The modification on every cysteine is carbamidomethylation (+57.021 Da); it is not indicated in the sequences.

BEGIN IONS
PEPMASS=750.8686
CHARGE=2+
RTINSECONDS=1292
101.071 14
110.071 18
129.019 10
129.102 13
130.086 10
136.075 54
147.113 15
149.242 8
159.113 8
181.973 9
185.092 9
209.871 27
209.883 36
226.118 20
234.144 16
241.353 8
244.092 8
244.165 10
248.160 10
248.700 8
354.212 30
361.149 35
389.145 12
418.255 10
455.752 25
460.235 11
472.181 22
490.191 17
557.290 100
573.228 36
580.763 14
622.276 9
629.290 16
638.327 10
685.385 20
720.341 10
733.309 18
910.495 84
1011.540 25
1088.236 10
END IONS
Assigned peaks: immonium Q = 101.071; y1-H2O = 129.102; y1-NH3 = 130.086; immonium Y = 136.075; y1 = 147.113; int. PQ = 226.118; y2 = 234.144; int. PQK = 354.212; a4 = 361.149; b4 = 389.145; y8++ = 455.752; y4 = 460.235; b5-H2O = 472.181; b5 = 490.191; y5 = 557.290; b6-H2O = 573.228; y11++ = 638.327; y6 = 685.385; y8 = 910.495; y9 = 1011.540
Proposed peptides:
  [-17.0265]-QGGYTTPQKPPESK: firm, 99%
Mods: cyclisation to pyroglutamate on the N-terminus; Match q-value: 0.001; Observed mass: 1499.723 Da

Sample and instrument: This one is from Actinia fragacea. Conditions of this sample: extract: SDT buffer protein extract, trypsin digest. Proteolysis was carried out with trypsin. MS instrument: Q Exactive HF.